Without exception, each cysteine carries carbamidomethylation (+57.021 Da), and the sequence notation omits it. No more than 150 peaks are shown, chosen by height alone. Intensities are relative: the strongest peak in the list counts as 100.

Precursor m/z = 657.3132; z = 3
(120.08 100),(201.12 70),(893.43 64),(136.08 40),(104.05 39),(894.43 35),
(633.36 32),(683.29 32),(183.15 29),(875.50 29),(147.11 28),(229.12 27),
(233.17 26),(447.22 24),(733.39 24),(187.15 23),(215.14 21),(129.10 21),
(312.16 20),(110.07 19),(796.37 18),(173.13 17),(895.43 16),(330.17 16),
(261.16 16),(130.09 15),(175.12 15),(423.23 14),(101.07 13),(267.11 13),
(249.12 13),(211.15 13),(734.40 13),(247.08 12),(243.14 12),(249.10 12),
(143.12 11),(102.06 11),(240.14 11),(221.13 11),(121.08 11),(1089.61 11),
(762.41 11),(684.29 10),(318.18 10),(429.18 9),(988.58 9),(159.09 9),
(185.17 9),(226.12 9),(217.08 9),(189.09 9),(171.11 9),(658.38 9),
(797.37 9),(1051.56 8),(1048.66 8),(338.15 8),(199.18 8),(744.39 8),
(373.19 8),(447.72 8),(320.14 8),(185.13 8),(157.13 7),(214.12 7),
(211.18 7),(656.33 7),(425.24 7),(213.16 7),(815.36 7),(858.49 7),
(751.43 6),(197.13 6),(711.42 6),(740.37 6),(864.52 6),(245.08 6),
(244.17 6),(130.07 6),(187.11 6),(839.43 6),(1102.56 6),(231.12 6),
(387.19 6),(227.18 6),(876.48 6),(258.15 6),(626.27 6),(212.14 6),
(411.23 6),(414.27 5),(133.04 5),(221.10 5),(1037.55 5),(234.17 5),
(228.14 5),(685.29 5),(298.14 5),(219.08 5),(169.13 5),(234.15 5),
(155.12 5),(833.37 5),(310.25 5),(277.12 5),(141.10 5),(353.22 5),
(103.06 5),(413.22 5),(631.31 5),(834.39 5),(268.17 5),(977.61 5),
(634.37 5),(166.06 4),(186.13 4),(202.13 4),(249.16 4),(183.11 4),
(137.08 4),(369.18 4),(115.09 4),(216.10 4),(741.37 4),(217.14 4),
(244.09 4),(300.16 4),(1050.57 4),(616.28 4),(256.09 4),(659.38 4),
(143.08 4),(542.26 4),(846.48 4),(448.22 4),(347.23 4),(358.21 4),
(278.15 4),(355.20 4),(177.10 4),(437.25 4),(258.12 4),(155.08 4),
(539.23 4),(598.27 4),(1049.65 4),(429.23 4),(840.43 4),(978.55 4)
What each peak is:
  147.11 y1
  278.15 y2
  539.23 y4
  626.27 y5
  683.29 y6
  796.37 y7
  893.43 y8
  447.22 y8^2+
  247.08 b2
  631.31 b6
  833.37 b8
  129.10 y1-H2O
  130.09 y1-NH3
  429.18 b4-H2O
  542.26 b5-H2O
  815.36 b8-H2O
  219.08 a2
  240.14 internal-LGS-H2O
  258.15 internal-LGS
  268.17 internal-PLG
  300.16 internal-LAD
  355.20 internal-PLGS
  387.19 internal-SLAD
  616.28 internal-PLGSCT
  104.05 Imm-M
  133.04 Imm-C(cam)
  447.72 y8^2+ M+1
  448.22 y8^2+ M+2
  684.29 y6 M+1
  685.29 y6 M+2
  797.37 y7 M+1
  894.43 y8 M+1
  895.43 y8 M+2
Top hit: MDLSLADSMIPLGSCTMK [90%]
PTMs: only the fixed ones | Elemental formula: C81H140N20O28S4 | Theoretical neutral mass: 1968.9029 Da | Error: +7.6 ppm | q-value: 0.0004 | Protein match: Glycine cleavage system P protein (GCV2, A0A1D8PE97) | Position in protein: 526-543 | Precursor neutral mass: 1968.918 Da | Order not shown by the fragments: M1-D2, L3-A6, D7-S8, M9-I10, C15-T16

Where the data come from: The sample was taken from Candida albicans. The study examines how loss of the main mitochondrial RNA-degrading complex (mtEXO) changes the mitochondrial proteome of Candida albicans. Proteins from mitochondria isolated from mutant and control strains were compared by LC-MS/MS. Recorded for this sample: material: isolated mitochondria; extract: FASP trypsin digest. Digestion enzyme: trypsin. The mass spectrometer used was LTQ Orbitrap Elite, with HCD as the fragmentation method.